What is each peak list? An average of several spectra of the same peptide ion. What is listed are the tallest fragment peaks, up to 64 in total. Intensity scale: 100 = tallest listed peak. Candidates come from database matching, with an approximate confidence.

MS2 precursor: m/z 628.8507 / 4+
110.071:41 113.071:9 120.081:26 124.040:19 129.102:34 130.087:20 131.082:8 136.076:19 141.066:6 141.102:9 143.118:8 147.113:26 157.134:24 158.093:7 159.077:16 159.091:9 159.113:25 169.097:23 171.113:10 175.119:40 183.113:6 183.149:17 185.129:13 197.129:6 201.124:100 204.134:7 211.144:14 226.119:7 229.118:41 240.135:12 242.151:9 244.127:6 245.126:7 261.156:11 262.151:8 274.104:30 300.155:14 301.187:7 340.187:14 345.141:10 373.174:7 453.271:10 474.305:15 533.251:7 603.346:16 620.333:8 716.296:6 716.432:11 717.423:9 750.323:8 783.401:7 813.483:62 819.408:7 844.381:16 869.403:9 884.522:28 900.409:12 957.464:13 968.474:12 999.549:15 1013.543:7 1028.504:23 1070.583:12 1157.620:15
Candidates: {"VGWLYSVIAPGLVSADAPLELVSR": "90%"}
Formula: C117H186N28O33; Calculated mass: 2511.3737 Da; Share of listed intensity explained: 37%; Bond coverage: 10 of 23; Residues whose order the peaks leave open: V1-V13, L21-V22
Ion assignments: 129.102 [a2]; 136.076 [imm Y]; 158.093 [y1-17]; 159.091 [imm W]; 175.119 [y1]; 226.119 [APG internal]; 245.126 [y2-17]; 262.151 [y2]; 274.104 [SAD internal]; 340.187 [PLE internal]; 345.141 [SADA internal]; 373.174 [VSAD internal]; 453.271 [PLEL internal]; 474.305 [y4]; 603.346 [y5]; 620.333 [y12-17^2]; 716.432 [y6]; 717.423 [y6+i]; 813.483 [y7]; 884.522 [y8]; 999.549 [y9]; 1070.583 [y10]; 1157.620 [y11]

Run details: This one is from Escherichia coli. Peptides were fragmented with HCD.